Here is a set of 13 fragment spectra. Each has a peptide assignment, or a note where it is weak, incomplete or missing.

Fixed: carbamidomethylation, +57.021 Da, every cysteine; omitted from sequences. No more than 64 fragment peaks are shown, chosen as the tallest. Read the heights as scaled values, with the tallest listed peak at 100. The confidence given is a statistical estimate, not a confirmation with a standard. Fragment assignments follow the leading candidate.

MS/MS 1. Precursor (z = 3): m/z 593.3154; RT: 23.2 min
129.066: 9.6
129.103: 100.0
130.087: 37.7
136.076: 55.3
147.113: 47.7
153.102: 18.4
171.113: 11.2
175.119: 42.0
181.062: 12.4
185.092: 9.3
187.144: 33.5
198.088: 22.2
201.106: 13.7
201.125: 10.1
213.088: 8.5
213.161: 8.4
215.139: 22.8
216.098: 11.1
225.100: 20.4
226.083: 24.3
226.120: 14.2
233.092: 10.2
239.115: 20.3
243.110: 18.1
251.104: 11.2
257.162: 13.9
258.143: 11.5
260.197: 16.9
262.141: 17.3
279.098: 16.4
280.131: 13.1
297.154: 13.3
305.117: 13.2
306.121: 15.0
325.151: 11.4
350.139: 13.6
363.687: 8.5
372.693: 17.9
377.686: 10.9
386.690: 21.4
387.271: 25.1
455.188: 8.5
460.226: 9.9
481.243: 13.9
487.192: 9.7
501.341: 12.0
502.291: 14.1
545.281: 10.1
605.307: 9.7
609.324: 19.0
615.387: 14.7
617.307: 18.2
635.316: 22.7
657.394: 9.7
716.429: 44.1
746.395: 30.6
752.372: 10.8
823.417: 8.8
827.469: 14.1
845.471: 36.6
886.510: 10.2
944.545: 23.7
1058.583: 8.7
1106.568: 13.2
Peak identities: 147.113 -> y1 | 262.141 -> y2 | 746.395 -> y7 | 239.115 -> b2 | 481.243 -> b4 | 635.316 -> b6 | 386.690 -> b7^2 | 460.226 -> b8^2 | 545.281 -> b10^2 | 129.103 -> y1-H2O | 130.087 -> y1-NH3 | 617.307 -> b6-H2O | 377.686 -> b7-H2O^2
Ranked matches:
1. HTELPGHFIGLNTVDK, probability 0.99
Bond coverage: 9 of 15
Protein match: Acetyl-CoA carboxylase (ACC1, Q00955)
Protein positions: 25-40
Precursor neutral mass: 1776.924 Da

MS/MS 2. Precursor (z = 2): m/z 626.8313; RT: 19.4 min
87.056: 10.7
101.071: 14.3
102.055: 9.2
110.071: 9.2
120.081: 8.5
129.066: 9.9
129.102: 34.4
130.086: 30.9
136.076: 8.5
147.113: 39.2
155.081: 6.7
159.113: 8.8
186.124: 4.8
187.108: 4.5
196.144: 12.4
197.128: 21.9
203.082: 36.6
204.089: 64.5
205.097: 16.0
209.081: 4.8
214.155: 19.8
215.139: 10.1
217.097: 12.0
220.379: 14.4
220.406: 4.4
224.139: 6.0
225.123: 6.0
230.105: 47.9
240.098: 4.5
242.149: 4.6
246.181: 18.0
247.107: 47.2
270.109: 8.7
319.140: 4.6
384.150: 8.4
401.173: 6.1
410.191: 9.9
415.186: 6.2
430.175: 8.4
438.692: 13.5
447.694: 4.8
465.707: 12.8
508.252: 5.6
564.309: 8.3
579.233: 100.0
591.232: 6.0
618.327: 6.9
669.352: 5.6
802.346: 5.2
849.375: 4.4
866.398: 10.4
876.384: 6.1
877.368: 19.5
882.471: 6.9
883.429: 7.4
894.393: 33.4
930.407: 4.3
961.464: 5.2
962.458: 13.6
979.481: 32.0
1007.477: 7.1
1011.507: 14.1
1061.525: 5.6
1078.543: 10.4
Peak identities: 1011.507 -> y8 | 242.149 -> b2 | 1078.543 -> b9 | 224.139 -> b2-H2O | 225.123 -> b2-NH3 | 1061.525 -> b9-NH3 | 101.071 -> a1 | 214.155 -> a2 | 618.327 -> precursor-NH3^2 | 110.071 -> immonium H
Ranked matches:
1. QLTRADQHQR, probability 0.40
2. something unlisted, probability 0.60
Precursor neutral mass: 1251.648 Da

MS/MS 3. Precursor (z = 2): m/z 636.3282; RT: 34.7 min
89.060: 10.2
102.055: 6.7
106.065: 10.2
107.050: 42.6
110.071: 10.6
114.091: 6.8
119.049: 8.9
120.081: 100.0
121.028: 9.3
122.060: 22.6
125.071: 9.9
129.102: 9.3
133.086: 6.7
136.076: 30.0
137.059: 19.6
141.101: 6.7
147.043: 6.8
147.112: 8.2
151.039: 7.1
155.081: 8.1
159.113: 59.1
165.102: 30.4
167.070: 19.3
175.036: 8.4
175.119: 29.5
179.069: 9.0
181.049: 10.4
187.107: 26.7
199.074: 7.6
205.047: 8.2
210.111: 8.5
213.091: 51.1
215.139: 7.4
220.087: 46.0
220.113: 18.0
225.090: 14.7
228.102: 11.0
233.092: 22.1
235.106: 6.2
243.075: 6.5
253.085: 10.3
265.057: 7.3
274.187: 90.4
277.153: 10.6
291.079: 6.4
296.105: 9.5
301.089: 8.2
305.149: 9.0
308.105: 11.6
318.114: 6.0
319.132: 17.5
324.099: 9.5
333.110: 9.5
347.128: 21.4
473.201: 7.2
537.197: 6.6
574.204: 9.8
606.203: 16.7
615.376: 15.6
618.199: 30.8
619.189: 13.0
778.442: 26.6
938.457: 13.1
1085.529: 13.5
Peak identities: 175.119 -> y1 | 274.187 -> y2 | 615.376 -> y5 | 778.442 -> y6 | 1085.529 -> y8 | 187.107 -> b2 | 159.113 -> a2 | 120.081 -> immonium F | 136.076 -> immonium Y
Ranked matches:
1. SVFCYIIDVR, probability 0.99
Bond coverage: 5 of 9
Protein match: Very long-chain fatty acid transport protein (FAT1, P38225)
Protein positions: 63-72
Precursor neutral mass: 1270.642 Da

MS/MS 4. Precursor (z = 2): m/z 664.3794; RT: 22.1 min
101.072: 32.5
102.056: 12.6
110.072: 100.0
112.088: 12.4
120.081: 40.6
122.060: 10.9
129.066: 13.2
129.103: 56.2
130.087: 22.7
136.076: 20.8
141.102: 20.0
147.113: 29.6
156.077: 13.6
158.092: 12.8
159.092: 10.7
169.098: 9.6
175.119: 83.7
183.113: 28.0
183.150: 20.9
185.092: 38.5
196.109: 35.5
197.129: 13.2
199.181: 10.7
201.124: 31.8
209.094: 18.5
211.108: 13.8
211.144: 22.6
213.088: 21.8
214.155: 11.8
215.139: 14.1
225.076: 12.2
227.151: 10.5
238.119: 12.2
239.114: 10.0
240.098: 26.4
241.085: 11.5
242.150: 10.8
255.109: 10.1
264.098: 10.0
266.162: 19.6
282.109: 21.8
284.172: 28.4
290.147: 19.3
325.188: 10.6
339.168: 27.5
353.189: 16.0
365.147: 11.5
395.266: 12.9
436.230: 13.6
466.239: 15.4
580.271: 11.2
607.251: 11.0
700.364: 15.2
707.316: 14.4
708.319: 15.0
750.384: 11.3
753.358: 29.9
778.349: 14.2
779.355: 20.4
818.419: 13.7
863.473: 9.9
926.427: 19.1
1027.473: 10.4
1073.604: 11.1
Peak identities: 147.113 -> y1 | 284.172 -> y2 | 240.098 -> b2 | 818.419 -> b7 | 129.103 -> y1-H2O | 130.087 -> y1-NH3 | 266.162 -> y2-H2O | 325.188 -> a3 | 101.072 -> immonium Q | 110.072 -> immonium H
Ranked matches:
1. [Gln->pyro-Glu]-QQLITHNILHK, probability 0.90
Bond coverage: 4 of 10
Protein match: Transcription elongation factor SPT6 (SPT6, P23615)
Protein positions: 977-987
Precursor neutral mass: 1326.744 Da

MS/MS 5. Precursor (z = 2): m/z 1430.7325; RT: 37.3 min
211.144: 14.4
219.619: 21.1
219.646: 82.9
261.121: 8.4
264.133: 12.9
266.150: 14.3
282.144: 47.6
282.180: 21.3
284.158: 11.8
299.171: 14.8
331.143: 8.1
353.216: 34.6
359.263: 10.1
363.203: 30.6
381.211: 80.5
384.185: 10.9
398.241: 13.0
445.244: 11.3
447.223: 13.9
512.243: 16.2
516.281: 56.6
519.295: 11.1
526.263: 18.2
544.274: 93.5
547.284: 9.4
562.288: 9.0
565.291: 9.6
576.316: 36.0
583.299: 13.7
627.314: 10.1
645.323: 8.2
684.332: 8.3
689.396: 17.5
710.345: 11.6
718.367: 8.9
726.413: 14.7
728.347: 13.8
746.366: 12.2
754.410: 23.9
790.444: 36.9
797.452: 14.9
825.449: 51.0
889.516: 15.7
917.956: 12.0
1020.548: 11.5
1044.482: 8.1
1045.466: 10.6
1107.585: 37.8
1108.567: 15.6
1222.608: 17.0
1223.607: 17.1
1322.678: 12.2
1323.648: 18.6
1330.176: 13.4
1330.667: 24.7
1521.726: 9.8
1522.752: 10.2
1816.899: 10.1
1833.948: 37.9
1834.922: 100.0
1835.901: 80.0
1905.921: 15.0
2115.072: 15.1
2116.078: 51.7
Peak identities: 359.263 -> y3 | 519.295 -> y4 | 576.316 -> y5 | 689.396 -> y6 | 790.444 -> y7 | 889.516 -> y8 | 1020.548 -> y9 | 1107.585 -> y10 | 1322.678 -> y12 | 2115.072 -> y21 | 583.299 -> b6 | 746.366 -> b7 | 1816.899 -> y18-NH3 | 1223.607 -> y24-H2O^2 | 282.144 -> b3-H2O | 565.291 -> b6-H2O | 728.347 -> b7-H2O | 1521.726 -> b16-NH3 | 718.367 -> a7 | 266.150 -> int. PSV-H2O | 282.180 -> int. PLA | 284.158 -> int. PSV | 331.143 -> int. LGC | 381.211 -> int. PPSV | 384.185 -> int. PGSAA | 445.244 -> int. YPLA | 447.223 -> int. PSVY | 512.243 -> int. PGSAAQ | 544.274 -> int. PPSVY
Ranked matches:
1. TTPPSVYPLAPGSAAQTNSMVTLGCLVK, probability 0.90
Bond coverage: 11 of 27
Precursor neutral mass: 2859.450 Da

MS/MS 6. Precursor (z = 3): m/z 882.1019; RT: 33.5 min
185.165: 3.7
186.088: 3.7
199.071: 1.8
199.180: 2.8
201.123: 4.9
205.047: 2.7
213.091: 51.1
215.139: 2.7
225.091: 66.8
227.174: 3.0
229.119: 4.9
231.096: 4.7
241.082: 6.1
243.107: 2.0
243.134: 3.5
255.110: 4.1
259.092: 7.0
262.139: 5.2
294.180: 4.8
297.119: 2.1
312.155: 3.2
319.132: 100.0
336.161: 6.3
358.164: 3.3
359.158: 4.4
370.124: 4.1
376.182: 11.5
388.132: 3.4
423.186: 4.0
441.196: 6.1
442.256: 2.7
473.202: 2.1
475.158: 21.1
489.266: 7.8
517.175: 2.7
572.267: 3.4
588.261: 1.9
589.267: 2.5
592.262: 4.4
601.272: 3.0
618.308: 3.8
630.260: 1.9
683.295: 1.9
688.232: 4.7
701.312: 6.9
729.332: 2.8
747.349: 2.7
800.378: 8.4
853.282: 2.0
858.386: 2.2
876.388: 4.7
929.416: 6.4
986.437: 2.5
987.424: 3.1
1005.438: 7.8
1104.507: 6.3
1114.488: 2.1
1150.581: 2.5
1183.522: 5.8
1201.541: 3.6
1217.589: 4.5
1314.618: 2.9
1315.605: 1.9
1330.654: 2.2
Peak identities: 262.139 -> y2 | 376.182 -> y3 | 489.266 -> y4 | 618.308 -> y5 | 747.349 -> y6 | 876.388 -> y7 | 1005.438 -> y8 | 1104.507 -> y9 | 1217.589 -> y10 | 473.202 -> b4 | 572.267 -> b5 | 701.312 -> b6 | 800.378 -> b7 | 929.416 -> b8 | 986.437 -> b9 | 1114.488 -> b10 | 1201.541 -> b11 | 601.272 -> b11^2 | 1314.618 -> b12 | 359.158 -> y3-NH3 | 729.332 -> y6-H2O | 858.386 -> y7-H2O | 987.424 -> y8-H2O | 683.295 -> b6-H2O | 1183.522 -> b11-H2O | 592.262 -> b11-H2O^2 | 358.164 -> int. EVE | 370.124 -> int. EEE-H2O | 388.132 -> int. EEE | 517.175 -> int. EEEE
Ranked matches:
1. KNDDVEVEGQSLLLVEEEEINDK, probability 0.99
Bond coverage: 18 of 22
Protein match: Protein SSD1 (SSD1, P24276)
Protein positions: 512-534
Precursor neutral mass: 2643.284 Da

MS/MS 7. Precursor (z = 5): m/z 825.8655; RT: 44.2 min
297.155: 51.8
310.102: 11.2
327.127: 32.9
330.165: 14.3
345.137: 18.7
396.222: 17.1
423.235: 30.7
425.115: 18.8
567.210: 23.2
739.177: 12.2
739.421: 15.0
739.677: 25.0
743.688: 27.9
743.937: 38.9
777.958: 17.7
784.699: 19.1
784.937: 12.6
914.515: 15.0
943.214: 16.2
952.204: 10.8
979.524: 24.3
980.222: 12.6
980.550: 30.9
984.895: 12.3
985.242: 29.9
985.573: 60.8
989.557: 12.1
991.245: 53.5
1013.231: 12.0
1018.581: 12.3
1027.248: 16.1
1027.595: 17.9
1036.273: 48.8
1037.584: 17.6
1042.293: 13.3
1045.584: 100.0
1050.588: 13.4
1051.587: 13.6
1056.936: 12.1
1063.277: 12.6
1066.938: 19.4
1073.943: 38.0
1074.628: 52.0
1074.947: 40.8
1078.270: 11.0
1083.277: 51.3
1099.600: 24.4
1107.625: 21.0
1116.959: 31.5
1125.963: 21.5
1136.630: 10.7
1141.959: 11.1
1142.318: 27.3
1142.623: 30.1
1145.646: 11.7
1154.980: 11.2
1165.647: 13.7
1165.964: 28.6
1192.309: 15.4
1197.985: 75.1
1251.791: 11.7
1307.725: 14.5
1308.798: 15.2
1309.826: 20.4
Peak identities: no ion series assigned
Ranked matches: no confident match
Precursor neutral mass: 4124.291 Da

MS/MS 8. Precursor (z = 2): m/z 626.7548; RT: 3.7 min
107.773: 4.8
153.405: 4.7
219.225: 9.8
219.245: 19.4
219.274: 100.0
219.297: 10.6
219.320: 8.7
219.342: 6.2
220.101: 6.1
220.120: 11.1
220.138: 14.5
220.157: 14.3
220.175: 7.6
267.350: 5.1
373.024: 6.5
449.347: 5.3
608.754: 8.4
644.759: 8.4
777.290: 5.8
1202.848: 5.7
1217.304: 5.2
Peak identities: no ion series assigned
Ranked matches: no confident match
Precursor neutral mass: 1251.495 Da

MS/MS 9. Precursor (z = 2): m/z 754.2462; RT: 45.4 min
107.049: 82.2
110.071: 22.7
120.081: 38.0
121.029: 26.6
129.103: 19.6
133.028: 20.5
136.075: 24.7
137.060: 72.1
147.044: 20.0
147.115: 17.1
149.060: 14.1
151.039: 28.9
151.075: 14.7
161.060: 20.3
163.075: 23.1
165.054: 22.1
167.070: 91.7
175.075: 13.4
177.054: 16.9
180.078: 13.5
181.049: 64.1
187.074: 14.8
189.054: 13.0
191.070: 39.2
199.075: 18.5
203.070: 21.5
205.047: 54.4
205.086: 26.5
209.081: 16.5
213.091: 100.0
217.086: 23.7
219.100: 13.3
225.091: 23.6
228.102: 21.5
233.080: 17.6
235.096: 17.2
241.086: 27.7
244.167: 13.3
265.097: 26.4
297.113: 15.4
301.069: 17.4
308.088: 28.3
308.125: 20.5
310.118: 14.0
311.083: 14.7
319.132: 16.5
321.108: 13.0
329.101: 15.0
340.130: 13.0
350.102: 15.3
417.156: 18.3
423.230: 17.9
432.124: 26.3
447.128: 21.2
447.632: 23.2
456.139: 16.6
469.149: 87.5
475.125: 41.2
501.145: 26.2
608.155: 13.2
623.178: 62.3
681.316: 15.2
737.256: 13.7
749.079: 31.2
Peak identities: no ion series assigned
Ranked matches: no peptide assigned
Precursor neutral mass: 1506.478 Da

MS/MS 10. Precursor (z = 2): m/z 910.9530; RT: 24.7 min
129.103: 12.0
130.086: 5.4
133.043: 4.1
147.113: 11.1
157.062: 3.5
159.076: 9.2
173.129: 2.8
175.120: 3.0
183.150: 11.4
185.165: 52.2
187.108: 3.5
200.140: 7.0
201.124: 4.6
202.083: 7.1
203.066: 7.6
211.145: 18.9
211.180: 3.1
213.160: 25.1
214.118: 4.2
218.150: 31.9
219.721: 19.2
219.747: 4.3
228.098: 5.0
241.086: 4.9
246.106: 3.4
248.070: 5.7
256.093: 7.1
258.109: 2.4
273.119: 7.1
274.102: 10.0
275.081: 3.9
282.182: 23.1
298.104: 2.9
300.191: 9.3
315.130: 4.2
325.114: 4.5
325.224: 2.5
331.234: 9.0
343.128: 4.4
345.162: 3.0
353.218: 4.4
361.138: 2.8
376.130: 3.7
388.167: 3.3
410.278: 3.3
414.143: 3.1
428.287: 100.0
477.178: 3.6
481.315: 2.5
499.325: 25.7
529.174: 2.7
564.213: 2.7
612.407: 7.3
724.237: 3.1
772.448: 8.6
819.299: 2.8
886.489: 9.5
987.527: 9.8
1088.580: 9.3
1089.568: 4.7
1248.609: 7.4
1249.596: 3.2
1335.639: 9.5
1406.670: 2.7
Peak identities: no ion series assigned
Ranked matches: no reliable match
Precursor neutral mass: 1819.891 Da

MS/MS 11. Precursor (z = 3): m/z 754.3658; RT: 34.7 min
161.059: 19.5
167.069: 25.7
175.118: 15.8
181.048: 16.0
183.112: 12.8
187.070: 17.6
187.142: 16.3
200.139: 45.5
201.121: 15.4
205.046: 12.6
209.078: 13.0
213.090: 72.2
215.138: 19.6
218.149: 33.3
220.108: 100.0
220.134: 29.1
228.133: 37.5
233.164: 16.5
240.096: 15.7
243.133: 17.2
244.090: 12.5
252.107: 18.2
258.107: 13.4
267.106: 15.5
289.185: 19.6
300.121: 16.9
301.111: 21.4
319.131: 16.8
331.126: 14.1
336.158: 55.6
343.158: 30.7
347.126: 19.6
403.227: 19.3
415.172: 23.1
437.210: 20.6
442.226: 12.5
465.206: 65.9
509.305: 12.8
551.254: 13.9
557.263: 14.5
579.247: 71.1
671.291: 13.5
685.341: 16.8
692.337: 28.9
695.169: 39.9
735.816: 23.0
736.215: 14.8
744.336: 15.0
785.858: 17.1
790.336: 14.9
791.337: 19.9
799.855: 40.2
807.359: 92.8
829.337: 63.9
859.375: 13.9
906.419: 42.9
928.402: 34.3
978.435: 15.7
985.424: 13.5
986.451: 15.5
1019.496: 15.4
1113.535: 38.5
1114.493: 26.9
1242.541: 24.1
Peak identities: no ion series assigned
Ranked matches: no confident match
Precursor neutral mass: 2260.076 Da

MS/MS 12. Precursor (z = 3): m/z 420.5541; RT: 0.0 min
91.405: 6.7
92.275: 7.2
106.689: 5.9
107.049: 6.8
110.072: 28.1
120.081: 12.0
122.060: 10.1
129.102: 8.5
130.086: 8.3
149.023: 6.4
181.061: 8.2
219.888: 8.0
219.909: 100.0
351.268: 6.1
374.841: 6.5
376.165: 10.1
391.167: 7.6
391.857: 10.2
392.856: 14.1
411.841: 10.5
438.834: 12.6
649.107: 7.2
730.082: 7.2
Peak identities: no ion series assigned
Ranked matches: no peptide assigned
Precursor neutral mass: 1258.640 Da

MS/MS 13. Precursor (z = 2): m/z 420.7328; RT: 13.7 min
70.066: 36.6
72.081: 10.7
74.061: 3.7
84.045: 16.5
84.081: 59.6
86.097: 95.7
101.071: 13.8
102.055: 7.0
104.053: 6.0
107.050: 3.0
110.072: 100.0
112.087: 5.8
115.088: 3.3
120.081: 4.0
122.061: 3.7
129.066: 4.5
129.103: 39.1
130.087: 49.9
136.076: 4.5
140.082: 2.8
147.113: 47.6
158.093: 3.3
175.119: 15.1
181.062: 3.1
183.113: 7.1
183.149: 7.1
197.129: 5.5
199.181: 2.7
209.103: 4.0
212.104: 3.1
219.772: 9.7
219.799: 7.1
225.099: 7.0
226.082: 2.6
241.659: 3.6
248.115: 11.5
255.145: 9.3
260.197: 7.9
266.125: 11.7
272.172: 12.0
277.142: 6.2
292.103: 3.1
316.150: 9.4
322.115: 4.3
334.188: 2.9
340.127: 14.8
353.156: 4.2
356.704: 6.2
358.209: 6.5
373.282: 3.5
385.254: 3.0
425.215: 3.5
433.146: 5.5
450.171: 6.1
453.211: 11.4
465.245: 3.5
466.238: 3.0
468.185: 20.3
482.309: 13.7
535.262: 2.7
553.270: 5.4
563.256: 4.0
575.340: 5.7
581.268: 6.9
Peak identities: no ion series assigned
Ranked matches: not identified
Precursor neutral mass: 839.451 Da

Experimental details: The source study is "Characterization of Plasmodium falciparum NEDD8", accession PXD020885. Derived from Saccharomyces cerevisiae. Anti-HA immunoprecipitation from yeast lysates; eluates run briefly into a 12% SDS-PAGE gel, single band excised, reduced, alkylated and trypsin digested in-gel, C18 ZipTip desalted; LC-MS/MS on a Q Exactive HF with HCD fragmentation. The sample: strain: BY4741; material: anti-HA immunoprecipitate of cell lysate; genotype: rub1 deletion expressing HA-tagged P. falciparum NEDD8; treatment: anti-HA immunoprecipitation; medium: YPD; extract: in-gel tryptic digest. Proteolysis: trypsin. Peptides were fragmented with HCD and the spectra were recorded on Q Exactive HF.